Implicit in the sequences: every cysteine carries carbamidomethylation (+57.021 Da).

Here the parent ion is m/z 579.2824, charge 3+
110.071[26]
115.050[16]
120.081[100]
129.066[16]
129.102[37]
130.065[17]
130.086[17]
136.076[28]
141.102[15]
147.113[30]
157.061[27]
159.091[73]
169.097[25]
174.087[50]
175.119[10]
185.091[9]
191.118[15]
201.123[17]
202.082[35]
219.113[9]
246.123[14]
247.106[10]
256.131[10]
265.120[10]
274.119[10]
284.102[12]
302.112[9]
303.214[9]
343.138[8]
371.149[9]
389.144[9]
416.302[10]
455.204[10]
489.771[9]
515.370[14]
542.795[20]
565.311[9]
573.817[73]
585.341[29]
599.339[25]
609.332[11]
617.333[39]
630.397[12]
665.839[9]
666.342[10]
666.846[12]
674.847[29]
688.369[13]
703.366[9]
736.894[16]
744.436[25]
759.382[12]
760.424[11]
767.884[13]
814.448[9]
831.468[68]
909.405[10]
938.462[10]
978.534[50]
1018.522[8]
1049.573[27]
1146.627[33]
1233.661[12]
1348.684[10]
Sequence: NSWDSPAFSNDVIRK, probability 0.99
PTMs: none | Calculated monoisotopic mass: 1734.8325 Da | Precursor mass error: -4.1 ppm | Intensity explained: 70% | Backbone bonds with an ion: 13 of 14
Peaks accounted for:
  147.113 y1
  303.214 y2
  416.302 y3
  515.370 y4
  630.397 y5
  744.436 y6
  831.468 y7
  978.534 y8
  489.771 y8²⁺
  1049.573 y9
  1146.627 y10
  573.817 y10²⁺
  1233.661 y11
  617.333 y11²⁺
  1348.684 y12
  674.847 y12²⁺
  767.884 y13²⁺
  202.082 b2
  129.102 y1-H2O
  130.086 y1-NH3
  814.448 y7-NH3
  665.839 y12-H2O²⁺
  174.087 a2
  141.102 int PA-CO
  169.097 int PA
  185.091 int SP
  191.118 int AF-CO
  219.113 int AF
  246.123 int SW-CO
  256.131 int SPA
  274.119 int SW
  302.112 int WD
  389.144 int SWD
  120.081 Imm-F
  159.091 Imm-W
  666.342 y12-H2O²⁺ iso1
  666.846 y12-H2O²⁺ iso2

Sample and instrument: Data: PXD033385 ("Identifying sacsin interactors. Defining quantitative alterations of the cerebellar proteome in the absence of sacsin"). The study's record names Homo sapiens and Mus musculus. Sample conditions: strain: C57BL/6; material: cerebellum; genotype: wild type; extract: whole tissue lysate (8 M urea); method: Orbitrap Exploris 480. The protease here was trypsin. Precursors were fragmented using HCD.